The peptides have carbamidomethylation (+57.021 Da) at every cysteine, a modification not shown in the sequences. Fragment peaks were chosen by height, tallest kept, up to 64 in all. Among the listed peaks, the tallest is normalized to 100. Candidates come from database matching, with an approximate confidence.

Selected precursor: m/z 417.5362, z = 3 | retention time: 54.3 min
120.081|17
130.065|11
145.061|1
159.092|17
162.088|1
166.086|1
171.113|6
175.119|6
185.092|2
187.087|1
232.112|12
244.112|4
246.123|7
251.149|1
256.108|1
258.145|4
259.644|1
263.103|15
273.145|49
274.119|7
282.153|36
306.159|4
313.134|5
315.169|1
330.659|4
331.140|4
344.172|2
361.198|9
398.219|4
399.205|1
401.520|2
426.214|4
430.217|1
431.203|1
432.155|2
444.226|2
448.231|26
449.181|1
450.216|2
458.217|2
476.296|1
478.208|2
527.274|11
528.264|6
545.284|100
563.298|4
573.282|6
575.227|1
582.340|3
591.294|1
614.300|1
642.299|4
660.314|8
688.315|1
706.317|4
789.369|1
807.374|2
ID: LGSWFDPSWR - 0.99
Share of listed intensity explained: 76%
Source protein: BMP/retinoic acid-inducible neural-specific protein 2 (BRINP2, Q9C0B6)
Position in protein: 538-547
Precursor neutral mass: 1249.587 Da
Residues whose order the peaks leave open: L1-G2
Peak labels: 120.081: imm F, 145.061: internal GS, 159.092: imm W, 171.113: b2, 175.119: y1, 185.092: internal PS, 246.123: internal SW-CO, 256.108: internal SW-H2O, 258.145: b3, 263.103: internal FD, 273.145: y4²⁺, 274.119: internal SW, 330.659: y5²⁺, 331.140: internal GSW, 344.172: y2-NH3, 361.198: y2, 426.214: b4-H2O, 430.217: y3-H2O, 431.203: y3-NH3, 444.226: b4, 448.231: y3, 449.181: internal WFD, 478.208: internal GSWF, 527.274: y4-H2O, 545.284: y4, 563.298: a5, 573.282: b5-H2O, 591.294: b5, 642.299: y5-H2O, 660.314: y5, 688.315: b6-H2O, 706.317: b6, 789.369: y6-H2O, 807.374: y6

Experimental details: This one is from Homo sapiens. Digestion was done with trypsin. These are HCD spectra.